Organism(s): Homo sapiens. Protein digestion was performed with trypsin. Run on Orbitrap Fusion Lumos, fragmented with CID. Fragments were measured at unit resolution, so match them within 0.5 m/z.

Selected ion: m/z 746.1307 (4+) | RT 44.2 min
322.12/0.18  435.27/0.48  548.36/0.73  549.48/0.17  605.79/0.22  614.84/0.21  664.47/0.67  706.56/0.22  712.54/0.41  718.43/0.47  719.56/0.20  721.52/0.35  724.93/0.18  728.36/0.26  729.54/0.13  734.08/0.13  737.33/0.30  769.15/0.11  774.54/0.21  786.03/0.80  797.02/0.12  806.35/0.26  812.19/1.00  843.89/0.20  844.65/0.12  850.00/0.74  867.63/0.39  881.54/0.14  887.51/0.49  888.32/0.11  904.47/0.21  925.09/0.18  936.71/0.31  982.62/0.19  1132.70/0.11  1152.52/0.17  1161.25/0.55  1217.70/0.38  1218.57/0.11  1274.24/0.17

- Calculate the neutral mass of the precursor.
  Using (m/z − 1.00728) × 4, the mass is 2980.494 Da.

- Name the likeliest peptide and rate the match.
  (+229.16)-FAHTNVESLVNEYDDNGEGIILFR
Match confidence: 99%

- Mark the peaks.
  y2 = 322.12, y3 = 435.27, y4 = 548.36, y4 13C = 549.48, b9^2+ = 614.84, b10^2+ = 664.47, y12^2+ = 706.56, y6 = 718.43, y6 13C = 719.56, b11^2+ = 721.52, b12^2+ = 786.03, b13^2+ = 867.63, b6-H2O = 881.54, y8 = 904.47, b14^2+ or y16-H2O^2+ = 925.09, b15^2+ = 982.62, b18^2+ = 1132.70, b19-NH3^2+ or b19-H2O^2+ = 1152.52, b19^2+ = 1161.25, b20^2+ = 1217.70, b21^2+ = 1274.24

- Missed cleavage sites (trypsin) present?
  No missed sites.

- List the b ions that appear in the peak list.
  b9, b10, b11, b12, b13, b15, b18, b19, b20 and b21.